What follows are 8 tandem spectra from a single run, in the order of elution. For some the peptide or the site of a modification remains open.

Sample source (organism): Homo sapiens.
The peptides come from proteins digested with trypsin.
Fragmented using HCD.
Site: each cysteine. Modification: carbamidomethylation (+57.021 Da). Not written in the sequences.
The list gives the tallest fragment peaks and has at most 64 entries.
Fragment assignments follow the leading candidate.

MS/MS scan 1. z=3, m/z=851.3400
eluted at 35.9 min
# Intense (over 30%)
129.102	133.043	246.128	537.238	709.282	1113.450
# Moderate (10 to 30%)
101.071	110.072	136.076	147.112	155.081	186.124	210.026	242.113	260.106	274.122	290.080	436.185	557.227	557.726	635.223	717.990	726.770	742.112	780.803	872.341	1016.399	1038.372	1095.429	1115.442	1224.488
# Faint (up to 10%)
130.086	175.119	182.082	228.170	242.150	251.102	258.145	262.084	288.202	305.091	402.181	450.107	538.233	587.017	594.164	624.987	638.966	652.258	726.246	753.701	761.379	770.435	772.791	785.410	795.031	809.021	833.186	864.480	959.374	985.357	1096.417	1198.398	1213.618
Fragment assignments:
- y10, 1113.450
- y1-H2O, 129.102
- Imm-C(cam), 133.043
- y6, 709.282
- y4, 537.238
- CI-CO internal, 246.128
- y9, 1016.399
- Imm-Y, 136.076
- y7, 872.341
- PG internal, 155.081
- y3, 436.185
- y11-NH3, 1224.488
- CE internal, 290.080
- b2, 186.124
- y10++ isotope, 557.726
- CI internal, 274.122
- b5, 635.223
- y10-H2O, 1095.429
- b9, 1038.372
- y10++, 557.227
- CV internal, 260.106
- Imm-Q, 101.071
- PGS internal, 242.113
- y1, 147.112
- y8, 959.374
- TC internal, 262.084
- CEC internal, 450.107
- CGS internal, 305.091
- IQ internal, 242.150
- y1-NH3, 130.086
- y2-H2O, 258.145
- y5, 652.258
- SY internal, 251.102
- y10-NH3, 1096.417
- b10, 1198.398
- CIQ internal, 402.181
Sequence: GKCECGSCVCIQPGSYGDTCEK (99%)
Species: Homo sapiens; Neutral mass: 2550.998 Da

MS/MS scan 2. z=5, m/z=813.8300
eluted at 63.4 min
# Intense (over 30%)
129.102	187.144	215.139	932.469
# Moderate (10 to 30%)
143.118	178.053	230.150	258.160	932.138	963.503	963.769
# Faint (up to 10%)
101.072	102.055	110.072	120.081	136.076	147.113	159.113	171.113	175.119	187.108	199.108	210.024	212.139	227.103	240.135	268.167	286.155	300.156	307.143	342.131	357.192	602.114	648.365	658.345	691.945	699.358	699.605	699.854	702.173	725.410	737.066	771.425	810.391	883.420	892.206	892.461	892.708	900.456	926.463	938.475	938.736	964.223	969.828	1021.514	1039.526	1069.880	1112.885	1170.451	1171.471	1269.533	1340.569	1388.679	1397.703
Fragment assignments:
- a2, 187.144
- b2, 215.139
- y22+++ isotope, 932.469
- y1-H2O, 129.102
- y22+++, 932.138
- y2, 307.143
- Imm-Q, 101.072
- y22++, 1397.703
- y6, 810.391
- y8, 1039.526
- y7, 938.475
- Imm-E, 102.055
- y1, 147.113
- b17-H2O++, 926.463
- PED internal, 342.131
- EGL internal, 300.156
- Imm-F, 120.081
- y23+++, 969.828
- y22-H2O++, 1388.679
- y10++, 648.365
- y8-H2O, 1021.514
Sequence: TLVSVTKEGLELPEDEEEKKKQEEKKTKFENLCK picked at isotope +1 (90%)
Species: Homo sapiens; Neutral mass: 4064.114 Da (M+1 peak)

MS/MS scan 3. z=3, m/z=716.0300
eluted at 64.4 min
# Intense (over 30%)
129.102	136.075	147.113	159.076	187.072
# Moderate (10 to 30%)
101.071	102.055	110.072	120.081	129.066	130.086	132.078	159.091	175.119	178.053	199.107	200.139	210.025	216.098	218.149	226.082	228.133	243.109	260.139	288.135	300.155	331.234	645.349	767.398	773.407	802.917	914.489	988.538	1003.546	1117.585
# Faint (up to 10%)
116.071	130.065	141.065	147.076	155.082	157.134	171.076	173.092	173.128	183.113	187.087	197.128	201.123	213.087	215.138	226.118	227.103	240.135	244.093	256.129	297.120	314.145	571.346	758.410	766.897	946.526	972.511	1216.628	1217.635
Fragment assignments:
- y1-H2O, 129.102
- b2, 187.072
- y1, 147.113
- a2, 159.076
- Imm-Q, 101.071
- y1-NH3, 130.086
- y2, 218.149
- Imm-E, 102.055
- y10, 1117.585
- y6, 645.349
- y2-H2O, 200.139
- b3, 300.155
- y14++ isotope, 767.398
- y9, 988.538
- y3, 331.234
- y7, 773.407
- y2-NH3, 201.123
- NQA internal, 314.145
- y14++, 766.897
Sequence: DALNQATSQVESKQNAELAK picked at isotope +1 (80%)
Neutral mass: 2145.068 Da (M+1 peak)

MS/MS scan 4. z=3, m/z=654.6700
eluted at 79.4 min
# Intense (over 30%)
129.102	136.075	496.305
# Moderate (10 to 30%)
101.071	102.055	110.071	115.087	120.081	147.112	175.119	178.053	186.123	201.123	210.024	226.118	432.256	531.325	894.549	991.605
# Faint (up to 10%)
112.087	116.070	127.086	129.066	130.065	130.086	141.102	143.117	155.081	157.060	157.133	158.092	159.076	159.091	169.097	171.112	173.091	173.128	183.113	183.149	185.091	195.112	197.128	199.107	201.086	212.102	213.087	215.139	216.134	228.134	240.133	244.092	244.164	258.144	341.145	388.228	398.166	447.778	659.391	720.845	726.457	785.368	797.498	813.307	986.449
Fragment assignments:
- y1-H2O, 129.102
- y9++, 496.305
- y8, 894.549
- Imm-Q, 101.071
- y1, 147.112
- y9, 991.605
- Imm-W, 159.091
- y2, 244.164
- y8++, 447.778
- y1-NH3, 130.086
- y7, 797.498
- y6, 726.457
- Imm-R-NH3, 112.087
- b2, 159.076
- a3, 228.134
Sequence: TGPQNGWNDPPALNRVPK picked at isotope +1 (45%); else TGPQN(+0.98)GWNDPPALNRVPK (35%); else TGPQNGWN(+0.98)DPPALNRVPK (5%)
Species: Homo sapiens; Neutral mass: 1960.988 Da (M+1 peak)

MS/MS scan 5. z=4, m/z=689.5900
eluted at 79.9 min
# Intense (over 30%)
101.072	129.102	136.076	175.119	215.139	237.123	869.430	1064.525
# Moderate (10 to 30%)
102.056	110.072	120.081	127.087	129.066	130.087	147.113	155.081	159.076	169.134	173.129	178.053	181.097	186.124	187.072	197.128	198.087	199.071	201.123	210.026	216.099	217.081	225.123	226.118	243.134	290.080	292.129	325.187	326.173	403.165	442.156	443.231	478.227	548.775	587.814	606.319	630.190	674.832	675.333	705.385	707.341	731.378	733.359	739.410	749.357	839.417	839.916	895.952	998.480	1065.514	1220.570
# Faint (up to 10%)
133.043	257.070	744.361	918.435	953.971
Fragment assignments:
- Imm-Y, 136.076
- a2, 215.139
- Imm-Q, 101.072
- y1, 175.119
- y5, 606.319
- a1, 102.056
- y4, 478.227
- y14++ isotope, 839.916
- y14++, 839.417
- y10, 1220.570
- b2, 243.134
- y12++, 731.378
- b6, 749.357
- y11++ isotope, 675.333
- b2-H2O, 225.123
- b3-H2O, 326.173
- y6, 705.385
- y11++, 674.832
- y15++, 895.952
Sequence: ELTYQNTDLSEIKEEEQVKSTDR (99%)
Species: Homo sapiens; Neutral mass: 2754.331 Da

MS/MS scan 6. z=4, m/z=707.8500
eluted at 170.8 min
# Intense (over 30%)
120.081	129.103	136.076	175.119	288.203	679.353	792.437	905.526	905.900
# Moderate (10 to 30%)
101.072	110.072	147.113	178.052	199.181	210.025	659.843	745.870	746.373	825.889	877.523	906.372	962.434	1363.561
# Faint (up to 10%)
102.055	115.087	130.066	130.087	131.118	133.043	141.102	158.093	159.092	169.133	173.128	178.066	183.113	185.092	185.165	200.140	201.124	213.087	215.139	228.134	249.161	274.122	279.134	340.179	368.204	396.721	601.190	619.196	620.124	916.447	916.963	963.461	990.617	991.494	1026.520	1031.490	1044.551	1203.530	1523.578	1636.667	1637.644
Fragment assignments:
- y2, 288.203
- b7, 679.353
- b8, 792.437
- Imm-F, 120.081
- b9, 905.526
- y1, 175.119
- y15++, 905.900
- y14++, 825.889
- y11++, 659.843
- y13++ isotope, 746.373
- y16++, 962.434
- a9, 877.523
- Imm-Q, 101.072
- y13++, 745.870
- Imm-C(cam), 133.043
- Imm-E, 102.055
- b4, 368.204
- y1-NH3, 158.093
- LC internal, 274.122
- b8++, 396.721
- b7++, 340.179
Sequence: RGPGPVDLLLCCGDFQAVRNEADLR (90%)
Species: Homo sapiens; Neutral mass: 2827.371 Da

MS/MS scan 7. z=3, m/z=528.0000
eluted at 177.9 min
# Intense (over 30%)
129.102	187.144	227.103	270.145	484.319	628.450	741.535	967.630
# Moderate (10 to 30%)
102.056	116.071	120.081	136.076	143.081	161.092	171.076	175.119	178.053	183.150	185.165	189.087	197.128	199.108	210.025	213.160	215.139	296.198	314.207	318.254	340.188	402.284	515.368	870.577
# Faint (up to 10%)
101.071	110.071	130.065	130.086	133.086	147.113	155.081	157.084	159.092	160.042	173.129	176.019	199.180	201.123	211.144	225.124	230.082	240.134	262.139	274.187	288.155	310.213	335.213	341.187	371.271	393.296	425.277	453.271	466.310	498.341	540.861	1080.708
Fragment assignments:
- y8, 967.630
- y8++, 484.319
- PE internal, 227.103
- LT-CO internal, 187.144
- y6, 741.535
- b3-H2O, 270.145
- y5, 628.450
- y4, 515.368
- b2-H2O, 171.076
- IPE internal, 340.188
- y1, 175.119
- PE-CO internal, 199.108
- b2, 189.087
- LT internal, 215.139
- a2, 161.092
- y7, 870.577
- VL-CO internal, 185.165
- TVL-H2O internal, 296.198
- y3, 402.284
- IP-CO internal, 183.150
- VL internal, 213.160
- TVL internal, 314.207
- Imm-E, 102.056
- LT-H2O internal, 197.128
- IPEI internal, 453.271
- TV-CO internal, 173.129
- y2, 274.187
- b3, 288.155
- TV internal, 201.123
- IP internal, 211.144
- y9++, 540.861
- LTIP internal, 425.277
- y9, 1080.708
- y6++, 371.271
- y4-NH3, 498.341
Sequence: STVLTIPEIIIKVR (90%)
Species: Homo sapiens; Neutral mass: 1580.978 Da

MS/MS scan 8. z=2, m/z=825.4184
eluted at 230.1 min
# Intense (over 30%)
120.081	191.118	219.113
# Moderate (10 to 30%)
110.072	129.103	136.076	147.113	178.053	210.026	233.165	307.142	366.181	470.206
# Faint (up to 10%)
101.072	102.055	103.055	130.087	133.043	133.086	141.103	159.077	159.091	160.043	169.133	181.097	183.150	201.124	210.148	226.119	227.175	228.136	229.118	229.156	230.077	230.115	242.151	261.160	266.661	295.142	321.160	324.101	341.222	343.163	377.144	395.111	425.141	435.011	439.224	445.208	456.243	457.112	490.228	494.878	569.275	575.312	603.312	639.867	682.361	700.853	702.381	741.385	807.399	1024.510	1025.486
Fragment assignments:
- Imm-F, 120.081
- b2, 219.113
- a2, 191.118
- y1-H2O, 129.103
- y3, 470.206
- Imm-Y, 136.076
- b3, 366.181
- y2, 307.142
- FL-CO internal, 233.165
- y1, 147.113
- DNL internal, 343.163
- y4, 569.275
- y1-NH3, 130.087
- YC internal, 324.101
- FL internal, 261.160
- DNLL internal, 456.243
- Imm-C(cam), 133.043
- LFDN internal, 490.228
- y5, 682.361
- y8, 1024.510
- DN internal, 230.077
- FF internal, 295.142
- NL internal, 228.136
- LL internal, 227.175
- FDN internal, 377.144
Sequence: AFFLFDNLLVYCK (90%)
Species: Homo sapiens; Neutral mass: 1648.822 Da